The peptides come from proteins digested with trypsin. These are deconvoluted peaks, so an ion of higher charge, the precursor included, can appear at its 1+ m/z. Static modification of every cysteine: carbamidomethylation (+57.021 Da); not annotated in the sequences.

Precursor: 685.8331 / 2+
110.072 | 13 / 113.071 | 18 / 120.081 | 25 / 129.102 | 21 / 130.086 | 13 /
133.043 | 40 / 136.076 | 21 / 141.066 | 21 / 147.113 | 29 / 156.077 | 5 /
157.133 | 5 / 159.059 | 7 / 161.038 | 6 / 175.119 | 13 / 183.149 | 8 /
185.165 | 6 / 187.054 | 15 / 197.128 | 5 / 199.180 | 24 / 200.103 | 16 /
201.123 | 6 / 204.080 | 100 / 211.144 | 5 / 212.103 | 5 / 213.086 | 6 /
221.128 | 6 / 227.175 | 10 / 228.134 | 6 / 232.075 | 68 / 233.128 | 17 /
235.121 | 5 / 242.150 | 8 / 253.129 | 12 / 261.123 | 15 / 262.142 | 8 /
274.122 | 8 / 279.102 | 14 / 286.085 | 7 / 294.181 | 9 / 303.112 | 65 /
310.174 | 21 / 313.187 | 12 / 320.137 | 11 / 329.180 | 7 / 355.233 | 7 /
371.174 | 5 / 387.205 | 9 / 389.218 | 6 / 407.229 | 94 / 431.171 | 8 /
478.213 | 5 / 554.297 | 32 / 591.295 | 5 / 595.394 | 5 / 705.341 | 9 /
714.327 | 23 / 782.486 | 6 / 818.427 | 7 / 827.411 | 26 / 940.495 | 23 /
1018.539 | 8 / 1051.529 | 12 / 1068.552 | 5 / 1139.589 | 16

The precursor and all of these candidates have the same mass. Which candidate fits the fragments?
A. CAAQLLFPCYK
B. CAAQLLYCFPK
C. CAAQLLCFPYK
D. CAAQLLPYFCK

C, which is CAAQLLCFPYK. Per candidate, the matched b and y ions number 10 for A, 9 for B, 12 for C and 9 for D.

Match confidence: 0.99
Interpreted peaks: 120.081 is Imm-F, 129.102 is y1-H2O, 130.086 is y1-NH3, 133.043 is a1, 136.076 is Imm-Y, 147.113 is y1, 199.180 is internal LL-CO, 200.103 is internal AQ, 204.080 is a2, 227.175 is internal LL, 232.075 is b2, 233.128 is internal PY-CO, 242.150 is internal QL, 261.123 is internal PY, 274.122 is internal LC, 303.112 is b3, 310.174 is y2, 313.187 is internal AQL, 355.233 is internal QLL, 387.205 is internal LLC, 389.218 is y3-H2O, 407.229 is y3, 431.171 is b4, 554.297 is y4, 714.327 is y5, 827.411 is y6, 940.495 is y7, 1051.529 is y8-NH3, 1068.552 is y8, 1139.589 is y9